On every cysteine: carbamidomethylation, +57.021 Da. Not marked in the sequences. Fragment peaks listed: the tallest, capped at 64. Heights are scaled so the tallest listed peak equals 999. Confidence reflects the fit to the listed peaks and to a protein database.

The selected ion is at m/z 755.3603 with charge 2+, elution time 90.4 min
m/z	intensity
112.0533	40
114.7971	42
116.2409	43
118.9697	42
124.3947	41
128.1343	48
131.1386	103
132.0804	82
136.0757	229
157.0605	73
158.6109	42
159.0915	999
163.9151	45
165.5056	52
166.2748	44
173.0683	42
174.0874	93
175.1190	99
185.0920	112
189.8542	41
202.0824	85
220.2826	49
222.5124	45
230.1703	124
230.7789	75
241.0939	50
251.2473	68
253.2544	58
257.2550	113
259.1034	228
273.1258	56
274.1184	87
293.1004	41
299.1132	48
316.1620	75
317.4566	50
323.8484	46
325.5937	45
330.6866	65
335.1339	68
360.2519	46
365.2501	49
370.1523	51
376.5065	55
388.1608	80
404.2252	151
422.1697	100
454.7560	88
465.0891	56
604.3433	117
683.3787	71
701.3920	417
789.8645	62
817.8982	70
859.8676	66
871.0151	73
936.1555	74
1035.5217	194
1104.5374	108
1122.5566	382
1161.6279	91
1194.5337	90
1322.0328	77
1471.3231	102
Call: NSWSGNYPSIATGR (0.99)
Monoisotopic mass: 1508.7008 Da
Matched intensity: 59%
Bond coverage: 7 of 13
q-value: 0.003
Observed mass: 1508.706 Da
Peak labels:
  175.1190 y1 +R
  404.2252 y4 +ATG
  604.3433 y6 +SI
  701.3920 y7 +P
  1035.5217 y10 +GNY
  1122.5566 y11 +S
  202.0824 b2 +NS
  388.1608 b3 +W
  316.1620 y3-NH3
  683.3787 y7-H2O
  1104.5374 y11-H2O
  370.1523 b3-H2O
  174.0874 a2
  185.0920 internal-PS
  241.0939 internal-SGN-H2O
  259.1034 internal-SGN
  274.1184 internal-SW
  335.1339 internal-GNY
  422.1697 internal-SGNY
  136.0757 imm. Y
  159.0915 imm. W

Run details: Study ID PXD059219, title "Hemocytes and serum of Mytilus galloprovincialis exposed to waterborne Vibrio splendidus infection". Species sampled: Mytilus galloprovincialis. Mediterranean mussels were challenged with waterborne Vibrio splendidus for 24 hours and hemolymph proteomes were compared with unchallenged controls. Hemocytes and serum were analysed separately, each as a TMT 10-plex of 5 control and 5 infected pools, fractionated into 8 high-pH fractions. Sample conditions: run type: fraction series; material: hemocytes; tmt mix: 5 control and 5 Vibrio splendidus infected pools; fraction: high pH fraction 2. The proteins had been digested by trypsin. Instrument | LTQ Orbitrap Elite.